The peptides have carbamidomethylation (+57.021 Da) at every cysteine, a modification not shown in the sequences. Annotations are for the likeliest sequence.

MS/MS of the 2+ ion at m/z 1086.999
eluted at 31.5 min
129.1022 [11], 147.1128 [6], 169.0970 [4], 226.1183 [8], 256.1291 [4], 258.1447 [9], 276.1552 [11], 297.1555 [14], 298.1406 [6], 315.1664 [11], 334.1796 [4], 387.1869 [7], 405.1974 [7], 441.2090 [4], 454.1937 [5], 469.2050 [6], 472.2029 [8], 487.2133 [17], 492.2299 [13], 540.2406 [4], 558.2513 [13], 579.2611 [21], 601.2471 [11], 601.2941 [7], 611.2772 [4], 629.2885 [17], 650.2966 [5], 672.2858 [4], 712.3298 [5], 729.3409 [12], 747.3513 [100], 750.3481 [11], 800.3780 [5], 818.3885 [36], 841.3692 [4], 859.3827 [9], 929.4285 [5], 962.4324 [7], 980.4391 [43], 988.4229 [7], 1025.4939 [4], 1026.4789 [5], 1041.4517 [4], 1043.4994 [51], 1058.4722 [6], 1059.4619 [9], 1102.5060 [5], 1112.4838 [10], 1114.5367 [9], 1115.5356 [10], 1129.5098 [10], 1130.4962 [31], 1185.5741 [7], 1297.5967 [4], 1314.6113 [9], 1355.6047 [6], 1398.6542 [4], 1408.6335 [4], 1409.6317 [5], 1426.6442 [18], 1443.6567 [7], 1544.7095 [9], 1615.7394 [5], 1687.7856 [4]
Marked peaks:
mz,ion
147.1128,y1+
276.1552,y2+
405.1974,y3+
492.2299,y4+
579.2611,y5+
650.2966,y6+
747.3513,y7+
818.3885,y8+
1043.4994,y10+
1114.5367,y11+
1185.5741,y12+
1314.6113,y13+
1443.6567,y14+
1544.7095,y15+
1615.7394,y16+
315.1664,b3+
487.2133,b5+
558.2513,b6+
629.2885,b7+
859.3827,b9+
988.4229,b10+
1059.4619,b11+
1130.4962,b12+
1355.6047,b14+
1426.6442,b15+
129.1022,y1-H2O+
258.1447,y2-H2O+
387.1869,y3-H2O+
729.3409,y7-H2O+
800.3780,y8-H2O+
929.4285,y9-NH3+
1025.4939,y10-H2O+
1026.4789,y10-NH3+
1297.5967,y13-NH3+
169.0970,b2-NH3+
297.1555,b3-H2O+
298.1406,b3-NH3+
469.2050,b5-H2O+
540.2406,b6-H2O+
611.2772,b7-H2O+
712.3298,b8-H2O+
841.3692,b9-H2O+
1041.4517,b11-H2O+
1112.4838,b12-H2O+
1408.6335,b15-H2O+
601.2941,a7+
1102.5060,a12+
1398.6542,a15+
226.1183,internal PQ
256.1291,internal PAS
472.2029,internal PASSE
601.2471,internal PASSEE
1115.5356,y11+ iso1
1409.6317,b15-H2O+ iso1
Assignment: KGEGDAATEQ[Deamidated]AAPQAPASSEEK
How sure: 99%
Formula: C88H141N25O39 | Backbone bonds with an ion: 17 of 21 | Protein match: Neuromodulin (GAP43, P17677) | Location: 113-134 | Order not shown by the fragments: K1-E3, G4-D5, P13-Q14

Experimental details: Sample species: Homo sapiens. The sample: clinical group: histologically normal; time: fetal; material: brain; extract: basic reversed-phase peptide fractionation; method: basic reversed-phase fractionation, LTQ Orbitrap Elite; fraction: 19. Proteins were digested with trypsin. Which fragmentation method? HCD.